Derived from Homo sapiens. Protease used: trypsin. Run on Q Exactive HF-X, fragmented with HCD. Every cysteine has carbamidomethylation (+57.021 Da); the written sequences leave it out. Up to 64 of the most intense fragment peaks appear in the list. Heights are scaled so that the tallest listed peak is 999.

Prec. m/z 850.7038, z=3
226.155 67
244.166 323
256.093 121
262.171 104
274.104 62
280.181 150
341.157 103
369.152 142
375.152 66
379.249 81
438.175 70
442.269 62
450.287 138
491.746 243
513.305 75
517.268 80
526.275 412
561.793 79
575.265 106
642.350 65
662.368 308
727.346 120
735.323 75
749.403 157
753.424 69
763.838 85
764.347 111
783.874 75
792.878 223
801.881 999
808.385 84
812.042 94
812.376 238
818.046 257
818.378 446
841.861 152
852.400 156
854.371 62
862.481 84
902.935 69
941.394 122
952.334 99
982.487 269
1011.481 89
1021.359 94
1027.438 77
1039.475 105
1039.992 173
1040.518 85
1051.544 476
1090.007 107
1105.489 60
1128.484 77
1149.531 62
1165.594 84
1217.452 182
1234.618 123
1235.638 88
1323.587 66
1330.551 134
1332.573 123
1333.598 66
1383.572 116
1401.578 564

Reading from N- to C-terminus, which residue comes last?
The residue is lysine (K).

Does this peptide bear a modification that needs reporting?
Yes, the peptide is modified: phosphorylation on S16.

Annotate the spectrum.
226.155	y(2)-H2O
244.166	y(2)
256.093	b(3)-H2O
274.104	b(3)
375.152	b(4)
442.269	y(4)
513.305	y(5)
526.275	y(10)-H3PO4^2
561.793	y(11)-H3PO4^2
575.265	y(10)^2
642.350	y(6)
753.424	y(7)-NH3
818.046	parent-H3PO4^3
818.378	parent-H3PO4^3 iso1
902.935	y(17)-H3PO4^2
1039.475	y(20)-H3PO4^2
1051.544	y(10)-H3PO4
1090.007	y(21)-H3PO4^2
1149.531	y(10)
1217.452	b(12)
1330.551	b(13)
1383.572	b(14)-H2O
1401.578	b(14)

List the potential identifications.
GSETGSETHESDLAPS(ph)DKEAPTPK
Confidence in the match: confident, 99%
Close rivals: n/a

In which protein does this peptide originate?
Protein PRRC2A (PRRC2A, P48634), residues 1105 to 1128.

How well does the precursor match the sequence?
The m/z calculates to 850.7008, so the error is +3.5 ppm.